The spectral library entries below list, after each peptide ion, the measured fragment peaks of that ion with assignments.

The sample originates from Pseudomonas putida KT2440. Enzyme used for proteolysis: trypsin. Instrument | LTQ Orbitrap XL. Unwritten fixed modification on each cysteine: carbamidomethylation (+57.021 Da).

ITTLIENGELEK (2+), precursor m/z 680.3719
110.071  20
120.081  18
129.102  72 [y1-H2O]
136.076  11
147.113  12 [y1]
169.134  22
175.120  13
187.144  87 [a2]
197.128  35 [b2-H2O]
215.138  57 [b2]
217.136  5
280.165  13
298.176  71 [b3-H2O]
316.188  11 [b3]
411.260  6 [b4-H2O]
674.853  51
689.349  23 [y6]
783.341  13
818.386  82 [y7]
931.472  100 [y8]
1044.559  24 [y9]
1045.546  5
1145.601  53 [y10]
Probability: 99%

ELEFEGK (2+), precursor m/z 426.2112
67.551  8
70.066  25
72.081  37
84.045  17 [immonium E-H2O]
84.081  19 [immonium K-NH3]
86.097  100 [immonium L/I]
102.055  54 [a1]
120.081  63 [immonium F]
129.102  31 [y1-H2O]
136.075  20
147.113  12 [y1]
157.134  10
175.119  3
197.129  74
204.134  54 [y2]
215.138  26 [a2]
225.122  19 [b2-H2O]
231.112  6
315.167  18 [y3-H2O]
333.177  14 [y3]
480.245  30 [y4]
531.291  6
591.277  17 [y5-H2O]
609.285  20 [y5]
Probability: 99%